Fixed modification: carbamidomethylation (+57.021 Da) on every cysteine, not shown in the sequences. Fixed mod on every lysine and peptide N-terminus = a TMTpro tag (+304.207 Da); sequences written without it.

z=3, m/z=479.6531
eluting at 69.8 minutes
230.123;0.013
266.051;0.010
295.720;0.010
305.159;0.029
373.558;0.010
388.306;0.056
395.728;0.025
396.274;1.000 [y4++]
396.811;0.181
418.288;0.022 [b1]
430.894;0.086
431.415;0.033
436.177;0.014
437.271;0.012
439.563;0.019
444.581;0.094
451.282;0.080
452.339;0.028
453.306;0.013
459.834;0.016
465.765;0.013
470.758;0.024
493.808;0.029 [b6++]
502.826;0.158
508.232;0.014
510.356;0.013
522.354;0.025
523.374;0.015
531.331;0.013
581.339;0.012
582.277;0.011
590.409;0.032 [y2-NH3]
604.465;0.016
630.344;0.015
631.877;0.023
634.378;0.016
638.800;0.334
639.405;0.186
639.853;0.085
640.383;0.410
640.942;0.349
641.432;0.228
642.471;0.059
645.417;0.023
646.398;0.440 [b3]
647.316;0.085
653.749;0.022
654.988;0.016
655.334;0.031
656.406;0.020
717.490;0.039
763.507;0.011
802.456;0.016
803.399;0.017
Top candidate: LLDAIRK
Estimated confidence: 0.90
Competing matches: n/a
Theoretical neutral mass: 1435.9372 Da; Matched intensity: 33%; From protein: Translation initiation factor IF-2 (infB, A0A291QGN2); Organism: Streptomyces formicae

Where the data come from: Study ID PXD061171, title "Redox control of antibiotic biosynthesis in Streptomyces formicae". Source organism: Streptomyces formicae. Sample details: material: whole-cell biomass; medium: SFM agar; time: 5 days growth. The sample was digested using trypsin. Tandem mass spectra were obtained on Orbitrap Eclipse by means of CID fragmentation.